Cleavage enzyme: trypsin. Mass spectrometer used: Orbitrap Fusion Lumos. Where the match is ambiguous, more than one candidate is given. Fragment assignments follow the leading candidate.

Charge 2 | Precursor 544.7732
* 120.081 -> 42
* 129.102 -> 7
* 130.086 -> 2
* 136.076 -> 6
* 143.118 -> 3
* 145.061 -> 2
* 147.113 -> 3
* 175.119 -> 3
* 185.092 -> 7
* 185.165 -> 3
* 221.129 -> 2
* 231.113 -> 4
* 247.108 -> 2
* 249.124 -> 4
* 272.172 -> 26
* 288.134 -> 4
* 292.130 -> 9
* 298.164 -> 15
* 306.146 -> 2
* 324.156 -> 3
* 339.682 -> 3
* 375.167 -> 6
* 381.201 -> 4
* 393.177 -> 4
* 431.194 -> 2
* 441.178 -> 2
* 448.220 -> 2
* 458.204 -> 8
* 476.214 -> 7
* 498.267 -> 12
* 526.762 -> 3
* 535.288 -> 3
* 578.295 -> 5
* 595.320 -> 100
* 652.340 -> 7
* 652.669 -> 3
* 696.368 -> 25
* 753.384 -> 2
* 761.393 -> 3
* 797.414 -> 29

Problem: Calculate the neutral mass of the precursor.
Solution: The neutral mass is 1087.532 Da, from (m/z − 1.00728) × 2.

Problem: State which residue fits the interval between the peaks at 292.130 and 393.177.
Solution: With a residue mass of 101.048, threonine (T) matches the gap of 101.047.

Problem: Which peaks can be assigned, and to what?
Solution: y1 +R at 175.119 | y2 +P at 272.172 | y4 +PE at 498.267 | y5 +P at 595.320 | y5^2 at 298.164 | y6 +T at 696.368 | y7 +T at 797.414 | b2 +SG at 145.061 | b3 +F at 292.130 | b4 +T at 393.177 | y5-17 at 578.295 | y6-18^2 at 339.682 | b4-18 at 375.167 | b5-18 at 476.214 | internal FT-28 at 221.129 | internal FT-18 at 231.113 | internal FT at 249.124 | internal GFT-18 at 288.134 | internal GFT at 306.146 | internal PPE at 324.156 | F immonium at 120.081

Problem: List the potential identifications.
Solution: SGFTTPPEPR
Confidence: 99%